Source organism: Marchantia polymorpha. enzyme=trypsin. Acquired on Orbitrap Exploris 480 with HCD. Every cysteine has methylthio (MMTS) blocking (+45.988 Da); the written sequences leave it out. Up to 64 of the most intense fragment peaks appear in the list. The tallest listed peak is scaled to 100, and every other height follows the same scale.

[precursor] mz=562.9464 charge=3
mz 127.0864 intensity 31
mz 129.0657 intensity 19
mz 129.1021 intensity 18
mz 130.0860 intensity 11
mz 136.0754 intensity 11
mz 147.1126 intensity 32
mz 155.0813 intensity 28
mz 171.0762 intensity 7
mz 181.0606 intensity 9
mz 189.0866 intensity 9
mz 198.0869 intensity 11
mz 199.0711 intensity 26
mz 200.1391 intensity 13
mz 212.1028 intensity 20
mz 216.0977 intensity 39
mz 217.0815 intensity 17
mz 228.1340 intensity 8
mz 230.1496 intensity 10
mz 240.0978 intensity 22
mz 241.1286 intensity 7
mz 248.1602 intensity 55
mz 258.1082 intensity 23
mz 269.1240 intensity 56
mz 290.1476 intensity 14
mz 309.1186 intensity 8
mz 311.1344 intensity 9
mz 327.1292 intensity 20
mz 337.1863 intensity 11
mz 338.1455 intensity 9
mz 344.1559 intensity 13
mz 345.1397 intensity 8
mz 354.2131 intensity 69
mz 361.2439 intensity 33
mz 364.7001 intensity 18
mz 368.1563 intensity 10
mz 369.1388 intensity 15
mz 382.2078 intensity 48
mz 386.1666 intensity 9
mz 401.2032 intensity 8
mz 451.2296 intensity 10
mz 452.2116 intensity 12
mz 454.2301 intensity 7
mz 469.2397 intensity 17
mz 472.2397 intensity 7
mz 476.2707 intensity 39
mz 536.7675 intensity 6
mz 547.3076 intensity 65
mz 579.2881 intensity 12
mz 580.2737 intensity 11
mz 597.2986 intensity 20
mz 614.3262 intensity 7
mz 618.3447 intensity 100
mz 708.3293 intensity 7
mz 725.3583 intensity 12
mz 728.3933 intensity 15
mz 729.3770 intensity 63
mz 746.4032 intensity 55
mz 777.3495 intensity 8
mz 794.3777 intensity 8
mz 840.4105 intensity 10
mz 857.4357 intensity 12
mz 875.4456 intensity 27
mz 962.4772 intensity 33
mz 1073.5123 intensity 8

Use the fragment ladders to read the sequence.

Precursor m/z 562.9464 at 3+ works out to 1685.817 Da neutral mass.

Stepping through the y ions from the C-terminus, beginning from water plus a proton (19.018):
y1 147.1126: +128.0948 = K
y2 248.1602: +101.0476 = T
y3 361.2439: +113.0837 = L/I
y4 476.2707: +115.0268 = D
y5 547.3076: +71.0369 = A
y6 618.3447: +71.0371 = A
y7 746.4032: +128.0585 = Q
y8 875.4456: +129.0424 = E
y9 962.4772: +87.0316 = S
The last y ion falls 724.35 short of MH+, which corresponds to an unresolved gap

The b series is read from the N-terminus and starts from a proton (1.007):
b2 155.0813: +154.0740 = a gap that could be G + P
b3 269.1240: +114.0427 = N
b4 382.2078: +113.0838 = L/I
b5 469.2397: +87.0319 = S
b6 597.2986: +128.0589 = Q
b7 725.3583: +128.0597 = Q

These steps get as far as {154.0740}NLSQQSEQAADLTK, leaving the gaps open. Any L could be I.

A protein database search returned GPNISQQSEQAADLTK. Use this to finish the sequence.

154.0740: GP, 154.074 by calculation
The whole peptide comes to 1685.822 Da, against 1685.817 measured.

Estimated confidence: 99%
Peak annotations: 147.1126 = y1; 248.1602 = y2; 361.2439 = y3; 476.2707 = y4; 547.3076 = y5; 618.3447 = y6; 746.4032 = y7; 875.4456 = y8; 962.4772 = y9; 155.0813 = b2; 269.1240 = b3; 382.2078 = b4; 469.2397 = b5; 597.2986 = b6; 725.3583 = b7; 129.1021 = y1-H2O; 130.0860 = y1-NH3; 230.1496 = y2-H2O; 728.3933 = y7-H2O; 729.3770 = y7-NH3; 364.7001 = y7-H2O^2; 857.4357 = y8-H2O; 1073.5123 = y10-NH3; 536.7675 = y10-H2O^2; 451.2296 = b5-H2O; 452.2116 = b5-NH3; 579.2881 = b6-H2O; 580.2737 = b6-NH3; 708.3293 = b7-NH3; 794.3777 = b8-H2O; 127.0864 = a2; 241.1286 = a3; 354.2131 = a4; 189.0866 = internal-SE-CO; 198.0869 = internal-SQ-H2O; 199.0711 = internal-SE-H2O; 200.1391 = internal-NI-CO; 212.1028 = internal-PN; 216.0977 = internal-SQ; 217.0815 = internal-SE; 228.1340 = internal-NI; 240.0978 = internal-EQ-H2O; 258.1082 = internal-EQ; 327.1292 = internal-QSE-H2O; 344.1559 = internal-SQQ; 345.1397 = internal-QSE; 386.1666 = internal-QAAD; 401.2032 = internal-ADLT